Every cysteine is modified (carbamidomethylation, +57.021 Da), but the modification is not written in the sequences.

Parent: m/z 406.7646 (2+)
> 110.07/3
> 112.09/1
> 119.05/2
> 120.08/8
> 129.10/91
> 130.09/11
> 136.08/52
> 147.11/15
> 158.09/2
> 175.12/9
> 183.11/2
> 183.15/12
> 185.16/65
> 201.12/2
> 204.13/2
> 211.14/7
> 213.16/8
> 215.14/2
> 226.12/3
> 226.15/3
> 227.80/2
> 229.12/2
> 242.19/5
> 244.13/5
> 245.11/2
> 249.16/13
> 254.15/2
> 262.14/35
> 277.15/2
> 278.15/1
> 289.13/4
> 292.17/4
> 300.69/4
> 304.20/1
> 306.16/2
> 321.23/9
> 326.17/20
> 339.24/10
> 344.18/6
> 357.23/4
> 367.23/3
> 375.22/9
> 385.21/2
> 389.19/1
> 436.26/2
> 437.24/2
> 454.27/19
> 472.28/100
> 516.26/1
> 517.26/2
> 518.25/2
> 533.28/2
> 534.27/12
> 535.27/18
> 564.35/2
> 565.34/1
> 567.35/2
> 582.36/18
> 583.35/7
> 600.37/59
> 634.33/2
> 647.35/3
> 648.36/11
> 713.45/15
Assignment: KIVPEVK
Confidence: 80%
Precursor neutral mass: 811.515 Da
Peaks accounted for:
> 110.07/3 ?
> 112.09/1 ?
> 119.05/2 ?
> 120.08/8 ?
> 129.10/91 y1-H2O
> 130.09/11 y1-NH3
> 136.08/52 ?
> 147.11/15 y1
> 158.09/2 ?
> 175.12/9 ?
> 183.11/2 ?
> 183.15/12 ?
> 185.16/65 ?
> 201.12/2 ?
> 204.13/2 ?
> 211.14/7 b4-NH3 2+
> 213.16/8 ?
> 215.14/2 ?
> 226.12/3 ?
> 226.15/3 ?
> 227.80/2 ?
> 229.12/2 ?
> 242.19/5 b2
> 244.13/5 ?
> 245.11/2 ?
> 249.16/13 ?
> 254.15/2 ?
> 262.14/35 ?
> 277.15/2 ?
> 278.15/1 ?
> 289.13/4 ?
> 292.17/4 ?
> 300.69/4 ?
> 304.20/1 ?
> 306.16/2 ?
> 321.23/9 ?
> 326.17/20 VPE internal
> 339.24/10 ?
> 344.18/6 ?
> 357.23/4 ?
> 367.23/3 ?
> 375.22/9 y3
> 385.21/2 ?
> 389.19/1 ?
> 436.26/2 ?
> 437.24/2 ?
> 454.27/19 y4-H2O
> 472.28/100 y4
> 516.26/1 ?
> 517.26/2 ?
> 518.25/2 ?
> 533.28/2 ?
> 534.27/12 ?
> 535.27/18 ?
> 564.35/2 ?
> 565.34/1 ?
> 567.35/2 b5
> 582.36/18 ?
> 583.35/7 ?
> 600.37/59 ?
> 634.33/2 ?
> 647.35/3 ?
> 648.36/11 ?
> 713.45/15 ?

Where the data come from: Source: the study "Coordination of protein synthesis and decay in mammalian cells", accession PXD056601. Organism: Mus musculus. Digestion was done with trypsin. Peptides were fragmented with HCD and the spectra were recorded on Orbitrap Exploris 480.